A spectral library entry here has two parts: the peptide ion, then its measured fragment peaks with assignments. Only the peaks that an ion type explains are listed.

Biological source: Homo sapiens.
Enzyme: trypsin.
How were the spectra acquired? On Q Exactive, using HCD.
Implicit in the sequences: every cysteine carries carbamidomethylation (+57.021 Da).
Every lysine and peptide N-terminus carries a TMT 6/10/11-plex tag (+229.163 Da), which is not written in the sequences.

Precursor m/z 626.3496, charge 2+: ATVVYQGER
951.497 / 227 [y8]
948.527 / 46 [b7]
891.508 / 88 [b6]
850.442 / 119 [y7]
763.458 / 264 [b5]
751.372 / 113 [y6]
735.464 / 33 [a5]
652.308 / 81 [y5]
635.278 / 35 [y5-NH3]
617.339 / 94 [parent-H2O++]
600.394 / 678 [b4]
501.326 / 490 [b3]
473.330 / 95 [a3]
472.219 / 44 [y4-NH3]
402.256 / 226 [b2]
361.186 / 75 [y3]
344.158 / 99 [y3-NH3]
301.208 / 256 [b1]
292.129 / 34 [int(YQ)]
273.213 / 227 [a1]
230.171 / 999 [tag ion]
187.072 / 33 [int(GE)]
175.120 / 611 [y1]
158.093 / 137 [y1-NH3]
136.076 / 300 [immonium Y]
112.088 / 145 [immonium R-NH3]
102.056 / 85 [immonium E]
101.072 / 46 [immonium Q]
Estimated probability: 99%

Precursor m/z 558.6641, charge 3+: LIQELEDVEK
1070.584 / 209 [b7]
955.568 / 41 [b6]
848.448 / 135 [y5]
826.518 / 147 [b5]
719.413 / 262 [y4]
713.443 / 964 [b4]
604.389 / 248 [y3]
584.397 / 434 [b3]
556.407 / 56 [a3]
505.319 / 999 [y2]
487.309 / 130 [y2-H2O]
456.340 / 422 [b2]
428.344 / 42 [a2]
376.276 / 813 [y1]
343.255 / 316 [b1]
315.260 / 64 [a1]
230.171 / 592 [tag ion]
102.055 / 476 [immonium E]
101.072 / 267 [immonium Q]
Estimated probability: 99%

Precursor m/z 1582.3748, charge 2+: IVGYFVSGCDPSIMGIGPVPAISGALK
1408.877 / 135 [y13]
1327.670 / 595 [b10]
1238.752 / 451 [y11]
985.620 / 999 [y8]
909.543 / 143 [b6 iso1]
908.534 / 129 [b6]
809.466 / 415 [b5]
781.481 / 104 [a5]
704.447 / 343 [y5]
662.403 / 391 [b4]
617.416 / 126 [y4]
499.349 / 106 [b3]
489.356 / 88 [y2]
442.326 / 253 [b2]
376.274 / 357 [y1]
343.254 / 168 [b1]
315.259 / 90 [a1]
230.170 / 304 [tag ion]
Estimated probability: 99%

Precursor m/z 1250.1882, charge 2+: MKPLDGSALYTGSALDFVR
1781.915 / 263 [y17]
1571.765 / 196 [y15]
1456.745 / 896 [y14]
1438.725 / 68 [y14-H2O]
1371.796 / 58 [b9]
1241.691 / 150 [parent-NH3++]
1241.188 / 85 [parent-H2O++]
1128.576 / 78 [y10]
1070.094 / 114 [y18++]
1043.635 / 762 [b5]
1040.068 / 70 [b16++]
965.509 / 58 [y9]
928.615 / 136 [b4]
900.615 / 99 [a4]
864.459 / 87 [y8]
767.945 / 63 [b10++]
718.469 / 607 [b2]
690.475 / 329 [a2]
686.412 / 68 [b9++]
683.433 / 69 [int(KPLD)]
536.291 / 63 [y4]
421.257 / 684 [y3]
361.212 / 162 [b1]
333.219 / 87 [a1]
230.171 / 999 [tag ion]
175.119 / 318 [y1]
158.093 / 49 [y1-NH3]
120.081 / 56 [immonium F]
Estimated probability: 99%